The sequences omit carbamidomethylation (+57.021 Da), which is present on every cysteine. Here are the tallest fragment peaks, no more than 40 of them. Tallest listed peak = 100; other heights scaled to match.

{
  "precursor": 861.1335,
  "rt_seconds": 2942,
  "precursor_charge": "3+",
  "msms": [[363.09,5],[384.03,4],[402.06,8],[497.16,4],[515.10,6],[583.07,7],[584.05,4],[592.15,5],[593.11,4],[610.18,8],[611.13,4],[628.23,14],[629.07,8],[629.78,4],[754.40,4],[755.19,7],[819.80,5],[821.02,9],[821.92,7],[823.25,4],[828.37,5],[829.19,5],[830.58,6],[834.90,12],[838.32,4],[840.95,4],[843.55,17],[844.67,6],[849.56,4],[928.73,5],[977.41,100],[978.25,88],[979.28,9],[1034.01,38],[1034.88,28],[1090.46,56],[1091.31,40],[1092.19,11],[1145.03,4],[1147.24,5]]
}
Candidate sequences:
1. SSGGILLPTTAQAKPQSGEVVAVGEGK, probability 90%
PTMs: none | Theoretical neutral mass: 2580.3759 Da | Explained intensity: 44% | Bonds covered: 4 of 26 | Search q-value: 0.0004
Peak labels: 977.41 y20²⁺ | 1090.46 y22²⁺ | 1034.01 y21²⁺ | 628.23 b7 | 610.18 b7-H2O | 402.06 b5 | 515.10 b6 | 1147.24 y23²⁺ | 384.03 b5-H2O | 497.16 b6-H2O | 611.13 b7-H2O iso1

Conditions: The sample was digested using trypsin. Tandem mass spectra were obtained by CID. Fragments were measured at unit resolution, so match them within 0.5 m/z.